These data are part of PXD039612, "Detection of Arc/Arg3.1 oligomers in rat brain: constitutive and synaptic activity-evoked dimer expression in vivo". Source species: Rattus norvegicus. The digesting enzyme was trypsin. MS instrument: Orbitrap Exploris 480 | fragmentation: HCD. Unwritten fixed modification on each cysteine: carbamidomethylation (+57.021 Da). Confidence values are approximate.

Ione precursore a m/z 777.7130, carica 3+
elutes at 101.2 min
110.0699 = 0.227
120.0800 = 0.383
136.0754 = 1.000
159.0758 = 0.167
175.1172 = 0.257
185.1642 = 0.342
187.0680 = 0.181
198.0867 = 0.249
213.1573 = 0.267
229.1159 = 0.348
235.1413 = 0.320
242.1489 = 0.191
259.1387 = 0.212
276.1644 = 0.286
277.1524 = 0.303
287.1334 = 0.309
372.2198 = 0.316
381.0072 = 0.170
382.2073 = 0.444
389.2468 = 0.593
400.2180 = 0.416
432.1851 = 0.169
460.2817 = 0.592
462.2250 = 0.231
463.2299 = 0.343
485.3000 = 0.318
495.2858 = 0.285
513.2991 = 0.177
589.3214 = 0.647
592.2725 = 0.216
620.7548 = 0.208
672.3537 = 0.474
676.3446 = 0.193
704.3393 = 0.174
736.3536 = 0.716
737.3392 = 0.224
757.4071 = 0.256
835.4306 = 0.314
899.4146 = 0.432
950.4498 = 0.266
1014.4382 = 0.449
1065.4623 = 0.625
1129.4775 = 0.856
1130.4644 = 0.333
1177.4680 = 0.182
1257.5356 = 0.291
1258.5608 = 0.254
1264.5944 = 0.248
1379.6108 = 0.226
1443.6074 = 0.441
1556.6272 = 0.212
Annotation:
- y1 +R, 175.1172
- y2 +T, 276.1644
- y3 +L, 389.2468
- y4 +A, 460.2817
- y5 +E, 589.3214
- y6 +M[Oxidation], 736.3536
- y7 +Y, 899.4146
- y8 +D, 1014.4382
- y9 +D, 1129.4775
- y10 +Q, 1257.5356
- y12 +DA, 1443.6074
- b2 +GT, 159.0758
- b4 +GA, 287.1334
- b5 +L, 400.2180
- b6 +I, 513.2991
- y2-NH3, 259.1387
- y3-NH3, 372.2198
- y8-CH4SO, 950.4498
- y10-NH3^2+, 620.7548
- b3-H2O, 198.0867
- b5-H2O, 382.2073
- b6-H2O, 495.2858
- b8-H2O, 757.4071
- internal-VI-CO, 185.1642
- internal-DA, 187.0680
- internal-VI, 213.1573
- internal-ID, 229.1159
- internal-GAL, 242.1489
- internal-IY, 277.1524
- Imm-Y, 136.0754
Best candidate: GTGALIYVIDAQDDYM[Oxidation]EALTR (99%)
Modified residues: oxidation on M16 | Error: +3.1 ppm | Bond coverage: 15 of 20 | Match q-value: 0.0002 | Source protein: Ras-related GTP-binding protein (Rragc, A0ABK0LH83) | Position in protein: 170-190 | Species: Rattus norvegicus | Measured neutral mass: 2330.117 Da | Residues whose order the peaks leave open: G1-T2, G3-A4, Y7-I9, D10-A11